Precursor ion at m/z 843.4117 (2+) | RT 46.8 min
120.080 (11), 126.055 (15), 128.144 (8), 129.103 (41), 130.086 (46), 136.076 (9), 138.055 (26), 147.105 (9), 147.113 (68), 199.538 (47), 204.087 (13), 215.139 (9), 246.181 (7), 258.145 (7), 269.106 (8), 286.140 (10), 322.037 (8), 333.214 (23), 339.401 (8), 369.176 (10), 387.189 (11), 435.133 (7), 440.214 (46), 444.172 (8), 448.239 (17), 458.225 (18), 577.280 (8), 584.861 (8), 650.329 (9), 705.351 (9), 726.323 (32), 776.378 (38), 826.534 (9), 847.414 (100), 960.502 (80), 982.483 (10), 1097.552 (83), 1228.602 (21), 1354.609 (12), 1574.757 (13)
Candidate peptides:
  N(deam)GLTAMHLAAQEDSVK [very high]
Modifications: deamidation on N1 | Chemical formula: C70H116N20O26S | Calculated monoisotopic mass: 1684.8090 Da | Backbone bonds with an ion: 12 of 15 | Measured neutral mass: 1684.809 Da
Ions assigned:
847.414  y8
1097.552  y10
960.502  y9
147.113  y1
130.086  y1-NH3
440.214  b5-H2O
129.103  y1-H2O
776.378  y7
726.323  b7
333.214  y3
1228.602  y11
458.225  b5
448.239  y4
387.189  b4
286.140  b3
369.176  b4-H2O
215.139  int. LT
650.329  y12++
577.280  y5
444.172  int. AQED
269.106  int. MH
246.181  y2
258.145  a3

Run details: Taxon: Schistosoma mansoni. The sample: material: esophageal fragment; time: adult, 45 days after mouse infection. Proteins were digested with trypsin.